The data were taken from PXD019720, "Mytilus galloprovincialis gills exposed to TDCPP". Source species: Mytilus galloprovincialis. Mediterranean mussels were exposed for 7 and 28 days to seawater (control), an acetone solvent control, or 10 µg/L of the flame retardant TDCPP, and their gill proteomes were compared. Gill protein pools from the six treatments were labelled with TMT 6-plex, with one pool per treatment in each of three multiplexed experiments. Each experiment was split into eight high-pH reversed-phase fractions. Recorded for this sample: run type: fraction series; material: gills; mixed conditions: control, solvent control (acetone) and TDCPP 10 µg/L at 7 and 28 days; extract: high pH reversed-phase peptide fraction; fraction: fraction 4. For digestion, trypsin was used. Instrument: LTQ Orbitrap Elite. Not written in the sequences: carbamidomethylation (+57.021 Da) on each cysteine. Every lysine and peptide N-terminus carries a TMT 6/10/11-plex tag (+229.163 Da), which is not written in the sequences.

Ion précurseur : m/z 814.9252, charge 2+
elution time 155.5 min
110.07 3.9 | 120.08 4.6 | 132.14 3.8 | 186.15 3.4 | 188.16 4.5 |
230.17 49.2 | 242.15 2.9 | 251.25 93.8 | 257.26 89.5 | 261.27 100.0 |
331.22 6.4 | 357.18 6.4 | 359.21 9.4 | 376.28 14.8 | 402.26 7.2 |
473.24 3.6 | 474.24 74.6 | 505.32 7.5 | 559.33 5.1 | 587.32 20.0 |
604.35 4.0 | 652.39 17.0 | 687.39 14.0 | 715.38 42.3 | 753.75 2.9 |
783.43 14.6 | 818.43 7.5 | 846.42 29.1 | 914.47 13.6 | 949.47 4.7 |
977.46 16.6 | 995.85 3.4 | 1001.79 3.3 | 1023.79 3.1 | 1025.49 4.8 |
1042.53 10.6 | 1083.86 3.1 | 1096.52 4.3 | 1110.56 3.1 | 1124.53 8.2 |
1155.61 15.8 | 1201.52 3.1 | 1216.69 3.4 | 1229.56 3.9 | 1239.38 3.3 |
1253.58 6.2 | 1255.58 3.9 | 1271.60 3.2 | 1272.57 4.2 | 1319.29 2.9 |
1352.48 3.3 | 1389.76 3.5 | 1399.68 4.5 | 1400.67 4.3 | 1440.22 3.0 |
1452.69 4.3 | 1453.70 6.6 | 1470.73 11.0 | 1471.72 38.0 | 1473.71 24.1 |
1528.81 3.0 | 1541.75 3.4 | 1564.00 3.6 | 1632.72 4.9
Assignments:
m/z 120.08: imm(F)
m/z 230.17: whole tag
m/z 331.22: a1
m/z 357.18: int. DIQ
m/z 359.21: b1
m/z 376.28: y1
m/z 474.24: b2
m/z 505.32: y2
m/z 559.33: a3
m/z 587.32: b3
m/z 652.39: y3
m/z 687.39: a4
m/z 715.38: b4
m/z 783.43: y4
m/z 818.43: a5
m/z 846.42: b5
m/z 914.47: y5
m/z 949.47: a6
m/z 977.46: b6
m/z 1025.49: y6-NH3
m/z 1042.53: y6
m/z 1124.53: b7
m/z 1155.61: y7
m/z 1253.58: b8
Peptide matches:
1. EDIQMMFEK (confidence 99%)
PTMs: only the fixed ones
Molecular formula: C66[13C]8H119N13[15N]2O21S2
Monoisotopic mass: 1627.8355 Da
Mass error: +0.2 ppm
Bond coverage: 8 of 8
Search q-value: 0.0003
Source protein: RNA-binding protein 4 (MGAL_10B084481, A0A8B6FIE8)
Precursor neutral mass: 1627.836 Da
Residues whose order the peaks leave open: none